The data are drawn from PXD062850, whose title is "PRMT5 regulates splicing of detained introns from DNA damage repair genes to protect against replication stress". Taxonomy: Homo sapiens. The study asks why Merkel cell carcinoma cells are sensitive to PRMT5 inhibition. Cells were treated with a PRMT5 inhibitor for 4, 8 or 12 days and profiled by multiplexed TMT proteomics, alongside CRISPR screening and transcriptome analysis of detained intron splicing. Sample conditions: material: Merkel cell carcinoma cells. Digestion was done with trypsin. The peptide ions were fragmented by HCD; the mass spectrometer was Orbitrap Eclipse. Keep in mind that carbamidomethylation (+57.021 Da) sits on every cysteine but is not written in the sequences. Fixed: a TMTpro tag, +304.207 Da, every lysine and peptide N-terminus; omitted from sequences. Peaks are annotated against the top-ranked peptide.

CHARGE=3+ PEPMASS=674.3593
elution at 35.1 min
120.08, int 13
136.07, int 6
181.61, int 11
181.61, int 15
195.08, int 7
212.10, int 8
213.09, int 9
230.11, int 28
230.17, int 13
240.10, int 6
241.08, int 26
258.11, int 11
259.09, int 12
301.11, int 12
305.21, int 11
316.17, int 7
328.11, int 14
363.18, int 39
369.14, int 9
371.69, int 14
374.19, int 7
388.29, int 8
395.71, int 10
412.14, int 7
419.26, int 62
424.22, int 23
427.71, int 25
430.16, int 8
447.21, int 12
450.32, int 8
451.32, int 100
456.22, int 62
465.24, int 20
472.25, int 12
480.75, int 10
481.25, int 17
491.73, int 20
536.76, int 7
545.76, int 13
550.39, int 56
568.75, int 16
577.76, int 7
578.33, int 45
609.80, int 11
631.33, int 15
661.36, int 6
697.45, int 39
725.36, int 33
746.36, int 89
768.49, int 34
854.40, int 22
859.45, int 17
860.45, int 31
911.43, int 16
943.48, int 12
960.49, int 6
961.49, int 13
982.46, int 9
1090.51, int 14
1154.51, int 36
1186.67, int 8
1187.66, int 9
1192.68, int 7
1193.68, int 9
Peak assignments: immonium F = 120.08 | int. EGA-H2O = 240.10 | int. EGA = 258.11 | int. GAGD = 301.11 | whole tag = 305.21 | y1 = 451.32 | b1 = 465.24 | y2 = 550.39 | b2 = 578.33 | b3-CH4SO = 661.36 | y3 = 697.45 | b3 = 725.36 | y4 = 768.49 | b4 = 854.40 | b5 = 911.43 | b6 = 982.46 | b8-CH4SO = 1090.51 | b8 = 1154.51
Likeliest peptide: CLM(+15.99)EGAGDVAFVK
Chance of being right: 0.99
Modifications: oxidation on M3 | Elemental formula: C76[13C]14H147N17[15N]4O26S2 | Intensity explained: 38% | Bond coverage: 11 of 12 | Protein: Serotransferrin (TF, Q29443) | Location: 217-229 | Taxon: Bos taurus | Precursor neutral mass: 2020.056 Da | Order not fixed by the main ion series: G7-D8